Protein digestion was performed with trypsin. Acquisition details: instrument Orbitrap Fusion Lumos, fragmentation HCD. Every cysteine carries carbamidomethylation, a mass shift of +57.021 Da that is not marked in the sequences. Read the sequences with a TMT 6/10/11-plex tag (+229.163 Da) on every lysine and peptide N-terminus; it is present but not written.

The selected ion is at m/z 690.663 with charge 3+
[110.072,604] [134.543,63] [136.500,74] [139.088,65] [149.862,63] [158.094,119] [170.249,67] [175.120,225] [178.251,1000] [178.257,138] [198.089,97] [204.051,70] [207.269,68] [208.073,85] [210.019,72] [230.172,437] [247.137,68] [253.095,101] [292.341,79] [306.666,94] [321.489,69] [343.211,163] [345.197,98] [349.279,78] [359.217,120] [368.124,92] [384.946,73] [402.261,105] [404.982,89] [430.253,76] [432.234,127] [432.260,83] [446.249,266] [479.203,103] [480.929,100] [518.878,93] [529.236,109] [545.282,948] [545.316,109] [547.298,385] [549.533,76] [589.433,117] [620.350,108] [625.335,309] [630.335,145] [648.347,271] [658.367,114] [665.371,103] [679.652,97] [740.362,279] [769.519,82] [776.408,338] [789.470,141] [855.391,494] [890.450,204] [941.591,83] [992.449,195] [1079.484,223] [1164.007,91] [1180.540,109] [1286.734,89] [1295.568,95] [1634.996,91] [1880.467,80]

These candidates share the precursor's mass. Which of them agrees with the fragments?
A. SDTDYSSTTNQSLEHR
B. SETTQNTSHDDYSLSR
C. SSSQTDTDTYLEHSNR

Candidate B, SETTQNTSHDDYSLSR. b and y ions that find a matching peak: 2 for A, 12 for B and 1 for C.

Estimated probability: 99%
Peaks accounted for: H immonium = 110.07, y7 = 855.39, whole tag = 230.17, b3 = 547.30, b5 = 776.41, y5 = 625.34, y6 = 740.36, b4 = 648.35, b2 = 446.25, y1 = 175.12, y9 = 1079.48, b6 = 890.45, y8 = 992.45, b4-H2O = 630.34, y1-NH3 = 158.09, y10 = 1180.54, a4 = 620.35, internal HDD = 368.12